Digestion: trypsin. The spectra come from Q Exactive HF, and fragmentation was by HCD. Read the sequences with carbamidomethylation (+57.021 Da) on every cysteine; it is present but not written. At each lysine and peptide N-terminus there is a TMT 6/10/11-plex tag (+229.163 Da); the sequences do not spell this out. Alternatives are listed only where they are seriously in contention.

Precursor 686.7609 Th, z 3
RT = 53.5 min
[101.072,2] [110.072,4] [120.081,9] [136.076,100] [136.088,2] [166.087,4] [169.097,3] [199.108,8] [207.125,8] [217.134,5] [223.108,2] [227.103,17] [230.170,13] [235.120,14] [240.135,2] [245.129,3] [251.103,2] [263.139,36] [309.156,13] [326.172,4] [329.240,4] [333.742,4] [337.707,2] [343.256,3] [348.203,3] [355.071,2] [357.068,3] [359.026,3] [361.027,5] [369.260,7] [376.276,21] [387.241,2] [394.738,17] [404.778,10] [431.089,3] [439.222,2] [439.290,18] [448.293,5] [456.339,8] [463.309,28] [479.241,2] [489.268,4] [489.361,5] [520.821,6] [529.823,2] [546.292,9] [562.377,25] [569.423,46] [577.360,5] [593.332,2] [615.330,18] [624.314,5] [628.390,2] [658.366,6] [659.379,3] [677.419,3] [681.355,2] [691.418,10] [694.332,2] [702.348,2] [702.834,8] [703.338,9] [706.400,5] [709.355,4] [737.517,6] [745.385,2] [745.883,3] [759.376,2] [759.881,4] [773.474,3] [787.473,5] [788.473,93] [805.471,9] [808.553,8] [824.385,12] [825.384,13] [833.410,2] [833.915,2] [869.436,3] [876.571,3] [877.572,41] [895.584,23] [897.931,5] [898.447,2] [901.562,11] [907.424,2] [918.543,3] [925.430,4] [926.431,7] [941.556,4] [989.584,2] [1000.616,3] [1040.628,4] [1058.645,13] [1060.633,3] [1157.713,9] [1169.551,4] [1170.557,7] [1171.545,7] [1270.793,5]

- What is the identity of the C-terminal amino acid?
  It is lysine (K).

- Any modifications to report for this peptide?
  No, none to report.

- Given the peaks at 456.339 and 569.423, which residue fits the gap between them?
  The spacing comes out at 113.084. That corresponds to leucine or isoleucine (L/I), residue mass 113.084.

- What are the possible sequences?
  LLIPAASYVLPEVSK (almost certain)

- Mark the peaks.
  imm(Y) = 136.076 | int(PA) = 169.097 | int(PE-CO) = 199.108 | int(SY-CO) = 223.108 | int(PE) = 227.103 | cleaved tag = 230.170 | int(PAA) = 240.135 | int(SY) = 251.103 | int(YV) = 263.139 | int(PEV) = 326.172 | b1 = 343.256 | y1 = 376.276 | y5²⁺ = 394.738 | b2 = 456.339 | y2 = 463.309 | y3 = 562.377 | b3 = 569.423 | y4 = 691.418 | b5 = 737.517 | y5 = 788.473 | b6 = 808.553 | b7-H2O = 877.572 | b7 = 895.584 | y6 = 901.562 | y7 = 1000.616 | b8-H2O = 1040.628 | b8 = 1058.645 | b9 = 1157.713 | b10 = 1270.793

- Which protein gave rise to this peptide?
  Translation initiation factor eIF2B subunit delta (Eif2b4, Q63186), residues 387 to 401.

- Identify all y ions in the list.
  y1, y2, y3, y4, y5, y6 and y7.